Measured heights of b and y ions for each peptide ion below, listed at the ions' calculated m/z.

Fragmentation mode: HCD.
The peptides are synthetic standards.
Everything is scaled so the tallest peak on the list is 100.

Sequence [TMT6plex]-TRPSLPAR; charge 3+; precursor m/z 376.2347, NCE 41
172.108	7	y3++
175.119	100	y1
244.163	7	b2++
246.156	14	y2
331.218	10	b1
336.206	21	b4++
343.209	49	y3
392.748	11	b5++
441.274	3	b6++
456.293	10	y4
543.325	17	y5
640.378	30	y6
671.404	3	b4
784.488	2	b5

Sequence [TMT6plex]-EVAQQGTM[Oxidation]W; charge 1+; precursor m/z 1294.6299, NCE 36
205.097	3	y1
352.133	3	y2
359.213	100	b1
458.281	79	b2
529.318	86	b3
657.377	72	b4
785.435	38	b5
842.457	33	b6
943.505	23	b7

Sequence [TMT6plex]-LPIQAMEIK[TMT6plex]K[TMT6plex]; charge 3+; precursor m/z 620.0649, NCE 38
343.254	64	b1
367.270	3	y2++
376.276	21	y1
423.812	11	y3++
440.307	2	b2
488.334	4	y4++
553.391	5	b3
553.854	6	y5++
589.373	11	y6++
653.402	20	y7++
681.450	5	b4
709.944	7	y8++
733.534	7	y2
741.960	4	b9++
752.487	5	b5
758.470	100	y9++
846.618	4	y3
883.527	1	b6
975.660	4	y4
1012.570	3	b7
1106.701	4	y5
1177.738	4	y6

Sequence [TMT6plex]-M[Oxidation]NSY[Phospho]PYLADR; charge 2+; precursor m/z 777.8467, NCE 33
175.119	100	y1
290.146	18	y2
361.183	34	y3
377.206	13	b1
474.267	13	y4
491.249	9	b2
578.281	4	b3
734.383	26	y6
821.310	14	b4
977.413	6	y7
1064.445	11	y8
1081.426	9	b6
1178.488	16	y9
1194.510	7	b7
1265.547	3	b8
1380.574	11	b9